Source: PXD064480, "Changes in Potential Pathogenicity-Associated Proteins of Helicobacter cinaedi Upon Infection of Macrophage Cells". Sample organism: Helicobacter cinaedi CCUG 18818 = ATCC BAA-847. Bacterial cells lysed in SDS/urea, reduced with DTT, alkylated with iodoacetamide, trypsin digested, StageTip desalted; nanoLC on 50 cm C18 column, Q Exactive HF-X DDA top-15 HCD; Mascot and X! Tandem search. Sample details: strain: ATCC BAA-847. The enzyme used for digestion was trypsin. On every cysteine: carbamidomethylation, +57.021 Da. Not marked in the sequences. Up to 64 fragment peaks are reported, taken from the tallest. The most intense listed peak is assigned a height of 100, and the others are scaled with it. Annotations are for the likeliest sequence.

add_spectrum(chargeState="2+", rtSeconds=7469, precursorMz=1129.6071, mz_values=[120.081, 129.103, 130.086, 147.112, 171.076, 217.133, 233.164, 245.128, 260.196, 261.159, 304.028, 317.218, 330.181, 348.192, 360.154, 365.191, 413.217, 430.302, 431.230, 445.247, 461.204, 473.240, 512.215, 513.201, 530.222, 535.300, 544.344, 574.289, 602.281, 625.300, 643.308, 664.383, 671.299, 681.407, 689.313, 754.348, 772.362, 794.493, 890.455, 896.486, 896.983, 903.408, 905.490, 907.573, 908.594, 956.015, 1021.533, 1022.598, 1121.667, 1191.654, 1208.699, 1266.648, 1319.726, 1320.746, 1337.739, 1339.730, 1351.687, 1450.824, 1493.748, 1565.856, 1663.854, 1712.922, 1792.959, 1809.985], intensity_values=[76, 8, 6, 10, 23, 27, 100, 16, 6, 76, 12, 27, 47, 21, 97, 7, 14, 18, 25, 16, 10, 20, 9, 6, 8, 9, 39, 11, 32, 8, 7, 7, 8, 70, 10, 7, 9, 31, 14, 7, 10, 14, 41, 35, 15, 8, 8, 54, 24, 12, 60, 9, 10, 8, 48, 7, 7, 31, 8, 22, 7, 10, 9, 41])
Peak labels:
m/z 120.081: F immonium
m/z 129.103: y1-18
m/z 130.086: y1-17
m/z 147.112: y1
m/z 217.133: int. PF-28
m/z 233.164: a2
m/z 245.128: int. PF
m/z 260.196: y2
m/z 261.159: b2
m/z 317.218: y3
m/z 330.181: b3-18
m/z 348.192: b3
m/z 360.154: int. PFD
m/z 365.191: int. LHN
m/z 430.302: y4
m/z 431.230: b4-18
m/z 461.204: int. TPFD
m/z 473.240: int. PFDL
m/z 544.344: y5
m/z 602.281: int. PFDLE
m/z 664.383: y6-17
m/z 681.407: y6
m/z 689.313: int. PFDLES
m/z 794.493: y7
m/z 896.486: y16-18(2+)
m/z 896.983: y16-17(2+)
m/z 905.490: y16(2+)
m/z 907.573: y8
m/z 956.015: y17(2+)
m/z 1022.598: y9
m/z 1121.667: y10
m/z 1208.699: y11
m/z 1319.726: y12-18
m/z 1337.739: y12
m/z 1450.824: y13
m/z 1565.856: y14
m/z 1712.922: y15
m/z 1792.959: y16-17
m/z 1809.985: y16
Sequence: FLSTPFDLESVDLLHNLGLK
Estimated confidence: 0.99
Elemental formula: C105H164N24O31
Calculated monoisotopic mass: 2257.1994 Da
Error: +0.1 ppm
Explained intensity: 83%
Bonds covered: 18 of 19
Precursor neutral mass: 2257.200 Da
Residues the ladder does not order: F1-L2